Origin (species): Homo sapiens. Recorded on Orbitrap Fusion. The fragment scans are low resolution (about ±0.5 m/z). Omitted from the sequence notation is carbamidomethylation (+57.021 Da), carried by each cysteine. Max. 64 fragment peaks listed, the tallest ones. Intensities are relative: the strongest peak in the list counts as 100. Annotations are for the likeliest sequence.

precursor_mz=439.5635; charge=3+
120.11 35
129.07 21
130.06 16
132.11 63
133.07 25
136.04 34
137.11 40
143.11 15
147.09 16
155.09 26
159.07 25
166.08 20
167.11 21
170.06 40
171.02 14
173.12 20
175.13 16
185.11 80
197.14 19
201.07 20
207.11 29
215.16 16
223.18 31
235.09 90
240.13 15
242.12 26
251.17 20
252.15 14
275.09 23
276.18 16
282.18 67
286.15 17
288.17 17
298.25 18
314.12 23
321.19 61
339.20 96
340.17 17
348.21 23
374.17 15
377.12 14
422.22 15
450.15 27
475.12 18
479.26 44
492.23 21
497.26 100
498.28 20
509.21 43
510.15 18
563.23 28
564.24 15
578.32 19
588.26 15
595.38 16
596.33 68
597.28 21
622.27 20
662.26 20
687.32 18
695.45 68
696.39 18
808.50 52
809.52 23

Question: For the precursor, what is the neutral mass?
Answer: (m/z − 1.00728) × 3 = 1315.669 Da.

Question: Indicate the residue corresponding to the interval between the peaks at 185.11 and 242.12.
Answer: The two peaks differ by 57.01; this matches glycine (G), residue mass 57.02.

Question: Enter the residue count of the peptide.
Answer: Its length is 12 residues.

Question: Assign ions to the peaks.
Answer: y1-H2O at 167.11, y3^2+ at 170.06, y1 at 185.11, y2 at 242.12, b2 at 275.09, y3-H2O at 321.19, y3 at 339.20, y7^2+ or y10^3+ at 348.21, y4-H2O at 422.22, y5 at 497.26, y5 isotope at 498.28, b4 at 509.21, b4 isotope at 510.15, y6 at 596.33, y6 isotope at 597.28, b5 at 622.27, y7 at 695.45, y7 isotope at 696.39, y8 at 808.50, y8 isotope at 809.52

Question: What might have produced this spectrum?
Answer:
  NCPHIVVGTPGR[Label:13C(6)15N(4)] (confidence 0.99)

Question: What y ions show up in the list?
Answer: y1, y2, y3, y5, y6, y7 and y8.